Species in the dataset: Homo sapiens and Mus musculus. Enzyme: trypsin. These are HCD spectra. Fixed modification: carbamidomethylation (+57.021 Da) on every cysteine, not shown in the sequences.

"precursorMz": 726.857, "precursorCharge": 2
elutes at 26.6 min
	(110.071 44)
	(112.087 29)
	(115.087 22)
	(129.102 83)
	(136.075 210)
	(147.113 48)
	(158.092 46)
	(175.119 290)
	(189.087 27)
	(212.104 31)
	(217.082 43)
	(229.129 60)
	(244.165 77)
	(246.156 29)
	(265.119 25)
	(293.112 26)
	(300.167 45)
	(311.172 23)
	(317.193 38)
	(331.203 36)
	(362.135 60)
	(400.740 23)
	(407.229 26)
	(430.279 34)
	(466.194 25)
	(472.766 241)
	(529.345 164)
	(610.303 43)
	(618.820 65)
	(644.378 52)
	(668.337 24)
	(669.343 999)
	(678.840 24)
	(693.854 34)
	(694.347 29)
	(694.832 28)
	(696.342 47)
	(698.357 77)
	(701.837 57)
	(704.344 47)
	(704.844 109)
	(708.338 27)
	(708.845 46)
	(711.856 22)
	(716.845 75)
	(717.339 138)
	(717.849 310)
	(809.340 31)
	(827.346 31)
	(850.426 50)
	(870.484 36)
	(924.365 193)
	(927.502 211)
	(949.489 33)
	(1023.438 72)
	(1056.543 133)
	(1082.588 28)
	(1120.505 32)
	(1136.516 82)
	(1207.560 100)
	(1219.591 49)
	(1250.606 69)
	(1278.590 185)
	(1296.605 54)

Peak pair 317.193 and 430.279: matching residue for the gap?
Subtraction gives 113.086, which matches the residue mass of leucine or isoleucine (L/I) (113.084).

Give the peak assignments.
y1 (175.12) | y2 (246.16) | y3 (317.19) | y4 (430.28) | y5 (529.35) | y6 (644.38) | y7^2 (400.74) | y9^2 (472.77) | y11^2 (618.82) | y12^2 (669.34) | b2 (217.08) | b7 (809.34) | b8 (924.37) | b9 (1023.44) | b10 (1136.52) | b11 (1207.56) | b12 (1278.59) | y1-NH3 (158.09) | y2-NH3 (229.13) | y3-NH3 (300.17) | y8-NH3 (870.48) | y9-NH3 (927.50) | y10-NH3 (1056.54) | y11-NH3^2 (610.30) | b3-H2O (362.14) | a2 (189.09) | a12 (1250.61) | p-H2O^2 (717.85) | internal TY (265.12) | internal YE (293.11) | imm. R-NH3 (112.09) | imm. Y (136.08)

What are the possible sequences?
DTYEGSRDVLAAR, probability 99%

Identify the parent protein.
Reticulon-4 (Rtn4, Q99P72, Mus musculus), residues 381 to 393.

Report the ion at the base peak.
The peak at m/z 669.343 is the ion y12^2, which here means the last 12 residues (TYEGSRDVLAAR), charge 2+.